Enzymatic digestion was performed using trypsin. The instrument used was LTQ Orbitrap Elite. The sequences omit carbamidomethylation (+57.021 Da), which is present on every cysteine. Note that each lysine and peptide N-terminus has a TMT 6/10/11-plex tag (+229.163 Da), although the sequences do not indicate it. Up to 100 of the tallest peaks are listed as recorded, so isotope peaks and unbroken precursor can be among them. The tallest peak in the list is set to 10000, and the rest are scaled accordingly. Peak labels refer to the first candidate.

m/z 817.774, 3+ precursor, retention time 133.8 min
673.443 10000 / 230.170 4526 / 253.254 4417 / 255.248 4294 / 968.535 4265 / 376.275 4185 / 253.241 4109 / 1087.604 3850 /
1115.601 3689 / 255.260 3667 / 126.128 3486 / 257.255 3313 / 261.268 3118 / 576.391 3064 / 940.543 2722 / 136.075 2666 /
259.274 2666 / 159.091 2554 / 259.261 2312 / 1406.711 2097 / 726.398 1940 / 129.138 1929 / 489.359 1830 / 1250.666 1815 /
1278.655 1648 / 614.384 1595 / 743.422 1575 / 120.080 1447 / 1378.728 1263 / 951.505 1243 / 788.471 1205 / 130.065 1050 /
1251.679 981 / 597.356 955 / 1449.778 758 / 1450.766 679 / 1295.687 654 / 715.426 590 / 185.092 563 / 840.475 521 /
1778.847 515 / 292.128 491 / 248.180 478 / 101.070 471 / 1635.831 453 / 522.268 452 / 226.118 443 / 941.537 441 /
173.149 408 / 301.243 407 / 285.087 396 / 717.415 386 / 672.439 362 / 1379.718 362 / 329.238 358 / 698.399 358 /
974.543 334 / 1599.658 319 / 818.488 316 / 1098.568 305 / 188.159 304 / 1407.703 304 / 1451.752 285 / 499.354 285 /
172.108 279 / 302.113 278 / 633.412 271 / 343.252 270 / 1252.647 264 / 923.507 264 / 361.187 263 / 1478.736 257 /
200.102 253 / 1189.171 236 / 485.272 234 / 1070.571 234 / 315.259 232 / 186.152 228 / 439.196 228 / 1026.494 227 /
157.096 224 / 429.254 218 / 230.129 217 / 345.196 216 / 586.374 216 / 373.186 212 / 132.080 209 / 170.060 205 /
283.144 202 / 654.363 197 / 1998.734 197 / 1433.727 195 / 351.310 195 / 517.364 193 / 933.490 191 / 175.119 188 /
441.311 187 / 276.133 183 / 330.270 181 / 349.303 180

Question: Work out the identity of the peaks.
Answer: y1 +K = 376.275, y2 +I = 489.359, y3 +S = 576.391, y4 +P = 673.443, y5 +D = 788.471, y6 +W = 974.543, b1 +I = 343.252, b2 +R = 499.354, b3 +D = 614.384, b4 +E = 743.422, b5 +P = 840.475, b6 +Q = 968.535, b7 +F = 1115.601, b8 +Y = 1278.655, b9 +Q = 1406.711, b12 +AWD = 1778.847, b3-NH3 = 597.356, b4-NH3 = 726.398, b6-NH3 = 951.505, b7-NH3 = 1098.568, a1 = 315.259, a4 = 715.426, a6 = 940.543, a7 = 1087.604, a8 = 1250.666, a9 = 1378.728, internal PS-CO = 157.096, internal QA-CO = 172.108, internal PS = 185.092, internal QA = 200.102, internal PQ = 226.118, internal QF = 276.133, internal YQ = 292.128, internal WD = 302.113, internal PQF = 373.186, internal QFY = 439.196, immonium Q = 101.070, immonium F = 120.080, immonium Y = 136.075, immonium W = 159.091, tag ion = 230.170, reporter = 126.128, reporter = 129.138, a8 isotope = 1251.679, b9 isotope = 1407.703

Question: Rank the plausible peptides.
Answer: IRDEPQFYQAWDPSIK
Probability correct: 0.99

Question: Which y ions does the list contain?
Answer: y1, y2, y3, y4, y5 and y6.

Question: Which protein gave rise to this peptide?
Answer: Uncharacterized protein (MGAL_10B027345, A0A8B6CYL1), residues 181 to 196.

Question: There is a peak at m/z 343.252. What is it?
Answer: The annotation at m/z 343.252 is b1, which stands for the first residue (I), charge 1+.